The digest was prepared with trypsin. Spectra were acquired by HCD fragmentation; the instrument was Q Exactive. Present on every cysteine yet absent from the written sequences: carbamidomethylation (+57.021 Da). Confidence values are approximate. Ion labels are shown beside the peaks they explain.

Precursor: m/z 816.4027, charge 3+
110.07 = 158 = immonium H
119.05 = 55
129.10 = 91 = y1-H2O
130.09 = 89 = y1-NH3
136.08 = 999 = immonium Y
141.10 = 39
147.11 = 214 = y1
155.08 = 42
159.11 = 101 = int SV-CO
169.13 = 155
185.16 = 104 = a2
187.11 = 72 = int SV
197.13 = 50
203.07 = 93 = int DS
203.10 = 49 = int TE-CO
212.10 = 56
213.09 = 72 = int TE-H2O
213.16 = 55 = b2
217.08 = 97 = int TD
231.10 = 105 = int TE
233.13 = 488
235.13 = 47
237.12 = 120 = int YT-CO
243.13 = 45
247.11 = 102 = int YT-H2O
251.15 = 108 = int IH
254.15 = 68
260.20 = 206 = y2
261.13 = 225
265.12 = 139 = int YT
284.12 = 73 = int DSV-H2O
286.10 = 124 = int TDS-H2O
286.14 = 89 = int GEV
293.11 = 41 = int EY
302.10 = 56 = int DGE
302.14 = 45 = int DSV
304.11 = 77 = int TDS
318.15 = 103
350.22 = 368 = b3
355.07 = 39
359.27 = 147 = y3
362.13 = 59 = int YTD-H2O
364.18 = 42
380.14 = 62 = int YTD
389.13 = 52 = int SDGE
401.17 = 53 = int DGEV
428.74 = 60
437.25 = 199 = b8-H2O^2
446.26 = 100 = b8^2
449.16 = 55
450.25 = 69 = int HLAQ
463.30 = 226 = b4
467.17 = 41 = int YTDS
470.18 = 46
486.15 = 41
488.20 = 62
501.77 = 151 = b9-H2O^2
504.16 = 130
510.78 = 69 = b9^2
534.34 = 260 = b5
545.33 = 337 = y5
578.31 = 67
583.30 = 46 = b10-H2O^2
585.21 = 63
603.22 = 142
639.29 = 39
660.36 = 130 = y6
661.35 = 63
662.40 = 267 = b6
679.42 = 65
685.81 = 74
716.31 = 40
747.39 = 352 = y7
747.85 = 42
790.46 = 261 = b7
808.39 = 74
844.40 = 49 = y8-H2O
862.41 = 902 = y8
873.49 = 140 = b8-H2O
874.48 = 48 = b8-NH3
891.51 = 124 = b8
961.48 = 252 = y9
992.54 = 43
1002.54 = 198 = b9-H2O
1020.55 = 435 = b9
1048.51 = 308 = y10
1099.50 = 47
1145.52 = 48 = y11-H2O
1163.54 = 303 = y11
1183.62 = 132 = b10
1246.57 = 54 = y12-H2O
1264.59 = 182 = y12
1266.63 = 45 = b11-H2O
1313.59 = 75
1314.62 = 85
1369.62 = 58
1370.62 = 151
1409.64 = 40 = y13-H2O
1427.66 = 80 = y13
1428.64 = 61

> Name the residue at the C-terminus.
K, lysine.

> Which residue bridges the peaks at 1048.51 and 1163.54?
The match is aspartate (D): gap 115.03, residue mass 115.03.

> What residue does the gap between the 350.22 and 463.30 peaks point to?
Spacing 113.08 -> leucine or isoleucine (L/I), residue mass 113.08.

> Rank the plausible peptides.
VIHLAQQTEYTDSVDSDGEVIK [99%]